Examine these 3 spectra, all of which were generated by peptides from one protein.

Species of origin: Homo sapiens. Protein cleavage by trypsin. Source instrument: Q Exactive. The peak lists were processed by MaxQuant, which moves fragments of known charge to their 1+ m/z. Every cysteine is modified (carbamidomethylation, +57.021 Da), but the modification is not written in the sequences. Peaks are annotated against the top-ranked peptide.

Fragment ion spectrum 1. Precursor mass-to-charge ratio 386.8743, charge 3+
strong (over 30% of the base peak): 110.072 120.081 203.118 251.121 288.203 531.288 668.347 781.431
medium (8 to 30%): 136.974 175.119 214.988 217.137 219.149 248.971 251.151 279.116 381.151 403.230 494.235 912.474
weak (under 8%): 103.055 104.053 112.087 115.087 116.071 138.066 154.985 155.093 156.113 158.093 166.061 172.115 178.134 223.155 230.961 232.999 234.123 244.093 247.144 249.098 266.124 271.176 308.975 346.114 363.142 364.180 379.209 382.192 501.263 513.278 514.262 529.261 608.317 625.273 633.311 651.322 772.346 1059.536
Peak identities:
m/z 175.119: y_1
m/z 288.203: y_2
m/z 403.230: y_3
m/z 531.288: y_4
m/z 668.347: y_5
m/z 781.431: y_6
m/z 912.474: y_7
m/z 1059.536: y_8
m/z 247.144: b_2
m/z 158.093: y_1-NH3
m/z 271.176: y_2-NH3
m/z 513.278: y_4-H2O
m/z 514.262: y_4-NH3
m/z 651.322: y_5-NH3
m/z 219.149: a_2
m/z 223.155: internal LH-CO
m/z 244.093: internal QD
m/z 251.121: internal FM-CO
m/z 251.151: internal LH
m/z 266.124: internal HQ
m/z 279.116: internal FM
m/z 379.209: internal LHQ
m/z 381.151: internal HQD
m/z 382.192: internal MLH
m/z 494.235: internal LHQD
m/z 529.261: internal FMLH
m/z 104.053: imm. M
m/z 110.072: imm. H
m/z 112.087: imm. R-NH3
m/z 120.081: imm. F
Assignment: VFMLHQDLR
Confidence in the match: 99%

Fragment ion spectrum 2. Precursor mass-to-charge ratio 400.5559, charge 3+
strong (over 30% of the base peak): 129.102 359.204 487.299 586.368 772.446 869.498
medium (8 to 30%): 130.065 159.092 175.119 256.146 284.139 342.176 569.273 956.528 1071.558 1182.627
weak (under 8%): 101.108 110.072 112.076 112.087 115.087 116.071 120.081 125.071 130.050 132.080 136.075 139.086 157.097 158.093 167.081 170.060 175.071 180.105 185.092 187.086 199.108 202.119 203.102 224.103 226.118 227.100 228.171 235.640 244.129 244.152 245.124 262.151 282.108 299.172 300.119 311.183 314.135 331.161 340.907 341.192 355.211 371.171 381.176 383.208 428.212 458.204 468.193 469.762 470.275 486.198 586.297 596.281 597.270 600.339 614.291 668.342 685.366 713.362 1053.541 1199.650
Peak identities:
m/z 175.119: y_1
m/z 262.151: y_2
m/z 359.204: y_3
m/z 180.105: y_3++
m/z 487.299: y_4
m/z 244.152: y_4++
m/z 586.368: y_5
m/z 772.446: y_6
m/z 869.498: y_7
m/z 956.528: y_8
m/z 1071.558: y_9
m/z 244.129: b_2
m/z 331.161: b_3
m/z 428.212: b_4
m/z 614.291: b_5
m/z 713.362: b_6
m/z 469.762: b_8++
m/z 158.093: y_1-NH3
m/z 245.124: y_2-NH3
m/z 341.192: y_3-H2O
m/z 342.176: y_3-NH3
m/z 470.275: y_4-NH3
m/z 235.640: y_4-NH3++
m/z 1053.541: y_9-H2O
m/z 226.118: b_2-H2O
m/z 227.100: b_2-NH3
m/z 314.135: b_3-NH3
m/z 596.281: b_5-H2O
m/z 597.270: b_5-NH3
m/z 101.108: a_1
m/z 586.297: a_5
m/z 685.366: a_6
m/z 1199.650: precursor
m/z 157.097: internal SP-CO
m/z 167.081: internal SP-H2O
m/z 185.092: internal SP
m/z 228.171: internal VK
m/z 256.146: internal PW-CO
m/z 282.108: internal DSP-H2O
m/z 284.139: internal PW
m/z 300.119: internal DSP
m/z 371.171: internal SPW
m/z 383.208: internal PWV
m/z 486.198: internal DSPW
m/z 112.087: imm. R-NH3
m/z 159.092: imm. W
Assignment: KDSPWVKPSR
Confidence in the match: 99%

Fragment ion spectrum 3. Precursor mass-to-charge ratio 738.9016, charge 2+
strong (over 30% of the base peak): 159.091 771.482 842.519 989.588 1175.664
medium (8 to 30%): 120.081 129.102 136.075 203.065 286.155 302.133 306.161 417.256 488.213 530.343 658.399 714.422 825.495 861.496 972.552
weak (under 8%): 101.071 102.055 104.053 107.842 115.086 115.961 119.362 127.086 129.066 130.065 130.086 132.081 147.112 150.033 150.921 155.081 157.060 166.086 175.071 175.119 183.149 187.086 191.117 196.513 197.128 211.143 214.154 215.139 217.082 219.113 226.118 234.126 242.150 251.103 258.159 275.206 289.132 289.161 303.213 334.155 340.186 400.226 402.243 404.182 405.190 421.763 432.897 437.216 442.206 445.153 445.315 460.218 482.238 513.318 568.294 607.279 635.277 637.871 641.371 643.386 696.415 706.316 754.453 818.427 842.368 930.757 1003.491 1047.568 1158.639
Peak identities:
m/z 147.112: y_1
m/z 303.213: y_2
m/z 417.256: y_3
m/z 530.343: y_4
m/z 658.399: y_5
m/z 771.482: y_6
m/z 842.519: y_7
m/z 421.763: y_7++
m/z 989.588: y_8
m/z 1175.664: y_9
m/z 637.871: y_10++
m/z 203.065: b_2
m/z 302.133: b_3
m/z 488.213: b_4
m/z 635.277: b_5
m/z 706.316: b_6
m/z 129.102: y_1-H2O
m/z 130.086: y_1-NH3
m/z 400.226: y_3-NH3
m/z 513.318: y_4-NH3
m/z 641.371: y_5-NH3
m/z 754.453: y_6-NH3
m/z 825.495: y_7-NH3
m/z 972.552: y_8-NH3
m/z 1158.639: y_9-NH3
m/z 175.071: a_2
m/z 460.218: a_4
m/z 191.117: internal FA-CO
m/z 214.154: internal LQ-CO
m/z 219.113: internal FA
m/z 242.150: internal LQ
m/z 258.159: internal VW-CO
m/z 286.155: internal VW
m/z 306.161: internal WF-CO
m/z 334.155: internal WF
m/z 405.190: internal WFA
m/z 101.071: imm. Q
m/z 120.081: imm. F
m/z 159.091: imm. W
Assignment: SDVWFALQLNRK
Confidence in the match: 99%

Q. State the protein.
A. Histone-lysine N-methyltransferase EHMT2 (EHMT2, Q96KQ7).

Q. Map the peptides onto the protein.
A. KDSPWVKPSR (348-357), SDVWFALQLNRK (895-906), VFMLHQDLR (1124-1132).

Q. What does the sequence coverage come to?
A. Coverage 3% (31/1210 residues).